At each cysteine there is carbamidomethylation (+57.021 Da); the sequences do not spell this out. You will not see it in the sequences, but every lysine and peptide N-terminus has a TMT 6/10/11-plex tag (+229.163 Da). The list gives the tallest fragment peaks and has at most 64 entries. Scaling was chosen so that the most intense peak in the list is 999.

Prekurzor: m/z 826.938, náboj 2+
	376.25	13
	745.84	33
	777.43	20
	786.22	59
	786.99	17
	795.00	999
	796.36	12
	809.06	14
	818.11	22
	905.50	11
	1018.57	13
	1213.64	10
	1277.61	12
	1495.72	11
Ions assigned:
y1+ 376.25
y5+ 777.43
y6+ 905.50
y7+ 1018.57
b10+ 1277.61
prec-H2O++ 818.11
Top hit: SGNM(+15.99)IQSANEK
Confidence: fairly confident, 90%
Also possible: none found
PTMs: oxidation on M4; Formula: C62[13C]8H119N17[15N]2O24S; Calculated mass: 1651.8605 Da; Share of listed intensity explained: 7%; Backbone bonds with an ion: 4 of 10; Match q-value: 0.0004; Organism: Mus musculus; Residues the ladder does not order: S1-M4, S7-E10

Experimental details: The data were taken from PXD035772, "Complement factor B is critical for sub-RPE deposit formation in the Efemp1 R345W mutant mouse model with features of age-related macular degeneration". The sample material stems from Mus musculus. The study tests whether alternative complement pathway factor B (Cfb) is needed for sub-RPE deposit formation in Efemp1 R345W knock-in mice, a model with features of age-related macular degeneration. Eye proteomes from aged mice of different genotypes were compared by TMT11 multiplexed quantitative proteomics. All runs are fractions of one pooled labelled sample. Proteins were proteolysed with trypsin. Spectra were acquired by CID fragmentation; the instrument was Orbitrap Fusion Lumos. Fragment tolerance: 0.5 m/z.